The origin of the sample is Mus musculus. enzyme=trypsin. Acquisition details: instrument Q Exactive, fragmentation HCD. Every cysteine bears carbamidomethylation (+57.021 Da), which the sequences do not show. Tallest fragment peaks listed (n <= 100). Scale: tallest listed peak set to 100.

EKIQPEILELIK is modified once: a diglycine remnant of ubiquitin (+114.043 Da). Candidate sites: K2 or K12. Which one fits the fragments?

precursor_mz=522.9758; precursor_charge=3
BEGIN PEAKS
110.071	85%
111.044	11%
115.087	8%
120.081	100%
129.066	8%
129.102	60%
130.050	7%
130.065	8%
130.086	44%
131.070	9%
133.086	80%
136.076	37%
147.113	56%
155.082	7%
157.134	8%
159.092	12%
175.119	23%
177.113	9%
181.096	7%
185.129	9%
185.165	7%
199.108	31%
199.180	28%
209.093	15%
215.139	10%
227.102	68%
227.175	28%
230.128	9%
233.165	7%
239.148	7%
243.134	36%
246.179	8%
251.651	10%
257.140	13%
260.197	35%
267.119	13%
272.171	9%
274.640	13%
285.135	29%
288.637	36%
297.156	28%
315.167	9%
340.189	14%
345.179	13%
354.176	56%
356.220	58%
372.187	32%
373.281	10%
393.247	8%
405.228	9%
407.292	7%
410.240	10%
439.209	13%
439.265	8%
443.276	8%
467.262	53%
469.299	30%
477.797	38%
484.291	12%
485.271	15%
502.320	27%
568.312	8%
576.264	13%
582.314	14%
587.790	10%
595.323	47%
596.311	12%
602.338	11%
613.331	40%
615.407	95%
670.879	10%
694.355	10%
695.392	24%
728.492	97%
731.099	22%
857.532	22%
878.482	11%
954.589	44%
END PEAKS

Position of the modification: K2. Written out: EK(gg)IQPEILELIK. Supporting ion data: y1 at 147.113, y5 at 615.407 and y6 at 728.492. Fit: K2, not K12.

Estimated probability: 99%
Explained peaks: 147.113 y1, 260.197 y2, 373.281 y3, 502.320 y4, 615.407 y5, 728.492 y6, 857.532 y7, 954.589 y8, 477.797 y8²⁺, 372.187 b2, 485.271 b3, 613.331 b4, 129.102 y1-H2O, 130.086 y1-NH3, 354.176 b2-H2O, 467.262 b3-H2O, 595.323 b4-H2O, 340.189 int PEI, 356.220 int EIL, 469.299 int ILEL, 484.291 int K(gg)IQ, 582.314 int PEILE